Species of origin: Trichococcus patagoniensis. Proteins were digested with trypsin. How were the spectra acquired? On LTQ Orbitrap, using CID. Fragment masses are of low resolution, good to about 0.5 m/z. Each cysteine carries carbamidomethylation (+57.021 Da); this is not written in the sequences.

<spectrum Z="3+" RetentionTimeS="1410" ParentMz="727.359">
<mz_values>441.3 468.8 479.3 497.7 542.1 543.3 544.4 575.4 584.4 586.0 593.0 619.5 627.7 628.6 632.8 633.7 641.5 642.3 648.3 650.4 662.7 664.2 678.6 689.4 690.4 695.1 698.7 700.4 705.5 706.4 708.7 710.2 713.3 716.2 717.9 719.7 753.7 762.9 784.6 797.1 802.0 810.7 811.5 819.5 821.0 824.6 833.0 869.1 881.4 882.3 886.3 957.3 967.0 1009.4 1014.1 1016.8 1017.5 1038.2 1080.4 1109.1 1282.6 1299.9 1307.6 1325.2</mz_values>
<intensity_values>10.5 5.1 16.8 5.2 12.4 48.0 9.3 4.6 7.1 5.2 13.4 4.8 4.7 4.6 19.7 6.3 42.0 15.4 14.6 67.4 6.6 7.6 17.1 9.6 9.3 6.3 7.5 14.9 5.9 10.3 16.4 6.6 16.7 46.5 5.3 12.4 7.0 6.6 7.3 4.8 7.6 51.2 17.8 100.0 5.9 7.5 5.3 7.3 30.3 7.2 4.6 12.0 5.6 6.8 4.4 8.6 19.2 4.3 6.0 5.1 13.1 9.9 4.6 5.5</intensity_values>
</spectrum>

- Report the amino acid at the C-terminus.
  K (lysine).

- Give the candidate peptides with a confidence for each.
  GGGRPDM[Oxidation]AQAGGNNPAGIPDALK
Match probability: 99%

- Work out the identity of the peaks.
  - b18(2+), 819.5
- b14(2+), 650.4
- y5, 543.3
- y9, 881.4
- b22(2+), 1017.5
- b10(2+), 479.3
- y7, 713.3
- y14(2+), 648.3
- b13(2+), 593.0
- b10, 957.3
- y9(2+), 441.3
- y21(3+), 689.4
- y5 M+1, 544.4
- b15(2+), 698.7
- y9 M+1, 882.3
- b17(2+), 762.9
- y17(2+), 821.0
- b9, 886.3

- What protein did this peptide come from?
  Alanine--tRNA ligase (alaS, A0A2T5IR94), residues 850 to 872.

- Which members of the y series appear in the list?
  y5, y7, y9, y14, y17 and y21.

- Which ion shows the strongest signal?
  Identity of m/z 819.5: b18(2+) - the first 18 residues (GGGRPDMAQAGGNNPAGI), charge 2+.

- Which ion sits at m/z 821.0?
  The peak at m/z 821.0 belongs to y17(2+), i.e. the last 17 residues (MAQAGGNNPAGIPDALK), charge 2+.